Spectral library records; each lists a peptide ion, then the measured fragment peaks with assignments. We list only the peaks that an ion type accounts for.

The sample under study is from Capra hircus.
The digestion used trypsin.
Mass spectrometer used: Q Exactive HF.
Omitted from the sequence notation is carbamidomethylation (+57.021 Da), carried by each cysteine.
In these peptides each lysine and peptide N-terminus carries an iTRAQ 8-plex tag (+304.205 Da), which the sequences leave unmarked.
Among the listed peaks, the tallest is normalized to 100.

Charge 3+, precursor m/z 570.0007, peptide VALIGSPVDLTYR
peak 136.076 9 <immonium Y>
peak 169.133 23 <int. PV-CO>
peak 175.120 19 <y1>
peak 197.129 8 <int. PV>
peak 312.157 18 <int. PVD>
peak 321.154 10 <y2-NH3>
peak 376.283 8 <a1>
peak 404.278 49 <b1>
peak 439.232 8 <y3>
peak 447.318 9 <a2>
peak 475.315 100 <b2>
peak 552.313 32 <y4>
peak 560.409 8 <a3>
peak 588.397 60 <b3>
peak 667.344 27 <y5>
peak 701.473 6 <b4>
peak 766.409 17 <y6>
peak 863.458 17 <y7>
peak 950.491 6 <y8>
peak 989.505 7 <y9-H2O>
peak 990.495 7 <y9-NH3>
peak 1007.514 11 <y9>
peak 1008.518 14 <y9 isotope>
Match confidence: confident

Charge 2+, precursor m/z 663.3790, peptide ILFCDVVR
peak 112.087 8 <immonium R-NH3>
peak 133.042 10 <immonium C(cam)>
peak 158.093 15 <y1-NH3>
peak 175.119 100 <y1>
peak 257.163 11 <y2-NH3>
peak 274.190 9 <y2>
peak 373.257 71 <y3>
peak 375.134 18 <int. CDV>
peak 390.300 13 <a1>
peak 418.293 68 <b1>
peak 423.133 26 <int. FCD>
peak 488.285 13 <y4>
peak 522.200 11 <int. FCDV>
peak 531.376 25 <b2>
peak 536.215 17 <int. LFCD>
peak 648.317 26 <y5>
peak 795.379 47 <y6>
peak 908.462 75 <y7>
peak 953.508 21 <b5>
Match confidence: confident

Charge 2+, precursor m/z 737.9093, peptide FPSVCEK
peak 133.043 9 <immonium C(cam)>
peak 305.209 40 <whole tag>
peak 424.282 47 <a1>
peak 444.192 9 <int. PSVC>
peak 451.316 29 <y1>
peak 452.277 100 <b1>
peak 562.350 6 <y2-H2O>
peak 580.356 10 <y2>
peak 636.367 7 <b3>
peak 707.433 5 <a4>
peak 735.427 4 <b4>
peak 740.389 23 <y3>
peak 839.456 11 <y4>
peak 926.499 11 <y5>
peak 1023.537 47 <y6>
Match confidence: confident

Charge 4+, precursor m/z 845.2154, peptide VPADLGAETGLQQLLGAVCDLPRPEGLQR
peak 101.071 14 <immonium Q>
peak 102.055 6 <immonium E>
peak 112.087 4 <immonium R-NH3>
peak 129.066 6 <int. GA>
peak 133.043 3 <immonium C(cam)>
peak 143.118 6 <int. LG-CO>
peak 171.114 8 <int. LG>
peak 175.119 23 <y1>
peak 201.087 2 <int. AE>
peak 214.156 3 <int. LQ-CO>
peak 242.150 14 <int. LQ>
peak 257.125 9 <int. QQ>
peak 272.161 3 <int. TGL>
peak 276.065 5 <int. CD>
peak 284.124 16 <int. PAD>
peak 370.210 4 <int. LQQ>
peak 375.134 3 <int. VCD>
peak 376.282 9 <a1>
peak 389.148 2 <int. CDL>
peak 397.208 3 <int. PADL>
peak 400.219 4 <int. TGLQ>
peak 404.278 100 <b1>
peak 454.230 6 <int. PADLG>
peak 468.258 3 <y8-NH3(2+)>
peak 473.284 15 <y4>
peak 476.768 6 <y8(2+)>
peak 525.265 4 <int. PEGLQ>
peak 533.313 53 <y9(2+)>
peak 572.366 4 <b3>
peak 590.827 3 <y10(2+)>
peak 670.842 6 <y11(2+)>
peak 687.396 30 <b4>
peak 699.379 16 <y6>
peak 720.378 8 <y12(2+)>
peak 755.893 9 <y13(2+)>
peak 784.405 49 <y14(2+)>
peak 800.482 10 <b5>
peak 832.439 2 <y15-NH3(2+)>
peak 840.948 41 <y15(2+)>
peak 857.503 15 <b6>
peak 897.489 23 <y16(2+)>
peak 910.518 4 <b7-H2O>
peak 928.538 12 <b7>
peak 935.508 19 <y8-NH3>
peak 952.523 5 <y8>
peak 953.011 10 <y17-NH3(2+)>
peak 961.515 14 <y17(2+)>
peak 1016.545 2 <y18-H2O(2+)>
peak 1017.036 9 <y18-NH3(2+)>
peak 1025.553 12 <y18(2+)>
peak 1048.581 7 <y9-NH3>
peak 1057.588 7 <b8>
peak 1065.607 6 <y9>
peak 1082.083 3 <y19(2+)>
peak 1110.602 7 <y20(2+)>
peak 1161.120 3 <y21(2+)>
peak 1163.603 5 <y10-NH3>
peak 1197.633 2 <b10-H2O>
peak 1215.648 7 <b10>
peak 1323.653 7 <y11-NH3>
peak 1328.728 3 <b11>
peak 1422.704 3 <y12-NH3>
peak 1550.781 4 <y14-NH3>
Match confidence: fairly confident